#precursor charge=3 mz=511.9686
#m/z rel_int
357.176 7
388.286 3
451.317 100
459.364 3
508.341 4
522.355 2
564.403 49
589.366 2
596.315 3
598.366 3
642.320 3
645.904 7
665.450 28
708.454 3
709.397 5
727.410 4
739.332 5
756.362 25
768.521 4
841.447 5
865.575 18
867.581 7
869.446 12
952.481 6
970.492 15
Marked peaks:
451.317: y1
564.403: y2
665.450: y3
589.366: y7^2+
645.904: y8^2+
357.176: b3
642.320: b5
756.362: b6
869.446: b7
970.492: b8
739.332: b6-NH3
952.481: b8-H2O
841.447: a7
Match: NELERNITIK[TMTpro]
Certainty: confident
Runners-up: n/a
Modifications: a TMTpro tag on K10; Elemental formula: C60[13C]7H117N17[15N]2O21; Theoretical neutral mass: 1532.8847 Da; Mass error: -0.5 ppm; Share of listed intensity explained: 82%; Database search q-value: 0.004

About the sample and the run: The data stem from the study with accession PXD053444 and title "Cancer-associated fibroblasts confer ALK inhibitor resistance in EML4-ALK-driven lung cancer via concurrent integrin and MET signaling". Taxonomy: Homo sapiens. Cleavage enzyme: trypsin. Instrument | Q Exactive.